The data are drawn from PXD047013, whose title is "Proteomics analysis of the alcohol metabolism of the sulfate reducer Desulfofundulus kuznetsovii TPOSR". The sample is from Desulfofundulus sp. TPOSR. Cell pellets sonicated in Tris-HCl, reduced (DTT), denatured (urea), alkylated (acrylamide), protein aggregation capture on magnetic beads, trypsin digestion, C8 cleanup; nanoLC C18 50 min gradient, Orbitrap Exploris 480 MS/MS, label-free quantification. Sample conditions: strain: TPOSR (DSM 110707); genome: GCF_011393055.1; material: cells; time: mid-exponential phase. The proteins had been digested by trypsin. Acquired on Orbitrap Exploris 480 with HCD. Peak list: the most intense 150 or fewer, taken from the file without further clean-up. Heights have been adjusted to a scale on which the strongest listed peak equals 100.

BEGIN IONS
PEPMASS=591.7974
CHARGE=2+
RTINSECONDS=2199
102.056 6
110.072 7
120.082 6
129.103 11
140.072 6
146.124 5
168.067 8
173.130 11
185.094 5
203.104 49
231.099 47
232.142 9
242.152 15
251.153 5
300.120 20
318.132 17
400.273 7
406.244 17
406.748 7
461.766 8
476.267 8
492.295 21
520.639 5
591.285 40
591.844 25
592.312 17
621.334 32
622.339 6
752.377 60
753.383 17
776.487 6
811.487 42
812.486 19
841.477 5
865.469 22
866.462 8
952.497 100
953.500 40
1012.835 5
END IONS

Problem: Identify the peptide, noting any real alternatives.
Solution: TESLMEFIGR (very strong)

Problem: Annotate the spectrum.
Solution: E immonium at 102.06, F immonium at 120.08, a2 at 203.10, b2 at 231.10, y2 at 232.14, b3-H2O at 300.12, b3 at 318.13, y4 at 492.30, y5 at 621.33, y5 isotope at 622.34, y6 at 752.38, y6 isotope at 753.38, y7 at 865.47, y8 at 952.50, y8 isotope at 953.50

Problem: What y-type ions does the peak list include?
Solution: y2, y4, y5, y6, y7 and y8.

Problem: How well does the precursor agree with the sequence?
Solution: Using the theoretical m/z of 591.7948, one obtains an error of +4.4 ppm.

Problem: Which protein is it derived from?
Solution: Transcriptional regulator containing PAS, AAA-type ATPase, and DNA-binding Fis domains (SAMN02745219_00106, A0A1M6AD35, Desulfofundulus thermosubterraneus), residues 123 to 132.